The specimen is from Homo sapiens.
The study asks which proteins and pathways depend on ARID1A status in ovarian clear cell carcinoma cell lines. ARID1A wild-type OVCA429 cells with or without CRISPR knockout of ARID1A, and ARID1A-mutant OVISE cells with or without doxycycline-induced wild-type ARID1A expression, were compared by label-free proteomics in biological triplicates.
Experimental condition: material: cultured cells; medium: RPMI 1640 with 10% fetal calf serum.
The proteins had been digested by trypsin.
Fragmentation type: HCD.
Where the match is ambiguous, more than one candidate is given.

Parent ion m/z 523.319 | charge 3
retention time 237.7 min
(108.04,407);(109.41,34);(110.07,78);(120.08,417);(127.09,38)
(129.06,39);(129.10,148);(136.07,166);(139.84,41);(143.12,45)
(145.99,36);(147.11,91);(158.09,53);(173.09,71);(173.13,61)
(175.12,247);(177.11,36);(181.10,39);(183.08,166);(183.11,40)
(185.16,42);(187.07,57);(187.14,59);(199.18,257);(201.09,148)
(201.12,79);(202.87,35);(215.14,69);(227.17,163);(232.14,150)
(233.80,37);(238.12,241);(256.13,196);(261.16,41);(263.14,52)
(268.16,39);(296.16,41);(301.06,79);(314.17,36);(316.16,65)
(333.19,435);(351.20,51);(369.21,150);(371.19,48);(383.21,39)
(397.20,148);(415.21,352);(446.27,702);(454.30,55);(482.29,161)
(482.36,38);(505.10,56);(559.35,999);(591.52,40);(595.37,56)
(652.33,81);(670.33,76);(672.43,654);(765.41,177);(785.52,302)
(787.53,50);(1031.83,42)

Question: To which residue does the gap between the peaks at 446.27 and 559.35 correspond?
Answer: Gap of 113.08 observed, consistent with residue mass 113.08 for leucine or isoleucine (L/I).

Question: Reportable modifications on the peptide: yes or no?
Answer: Yes: acetylation on the N-terminus.

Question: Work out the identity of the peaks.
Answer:
- 175.12: y1 +R
- 232.14: y2 +G
- 333.19: y3 +T
- 446.27: y4 +L
- 559.35: y5 +I
- 672.43: y6 +I
- 785.52: y7 +L
- 201.09: b2 +[Acetyl]-AS
- 314.17: b3 +I
- 415.21: b4 +T
- 670.33: b7 +PGT
- 158.09: y1-NH3
- 316.16: y3-NH3
- 183.08: b2-H2O
- 296.16: b3-H2O
- 397.20: b4-H2O
- 652.33: b7-H2O
- 765.41: b8-H2O
- 173.09: a2
- 173.13: internal-SI-CO
- 183.11: internal-SI-H2O
- 187.14: internal-IT-CO
- 199.18: internal-IL-CO
- 201.12: internal-SI
- 215.14: internal-IT
- 227.17: internal-IL
- 238.12: internal-TPG-H2O
- 256.13: internal-TPG
- 369.21: internal-ITPG
- 482.29: internal-PGTIL
- 595.37: internal-PGTILI

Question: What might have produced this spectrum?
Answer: [Acetyl]-ASITPGTILIILTGR (very high)

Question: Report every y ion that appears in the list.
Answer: y1, y2, y3, y4, y5, y6 and y7.

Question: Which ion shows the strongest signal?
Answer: m/z 559.35 is assigned as y5, that is, the last 5 residues (ILTGR), charge 1+.

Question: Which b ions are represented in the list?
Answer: b2, b3, b4 and b7.

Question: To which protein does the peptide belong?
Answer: Large ribosomal subunit protein eL6 (RPL6, Q02878), residues 142 to 156.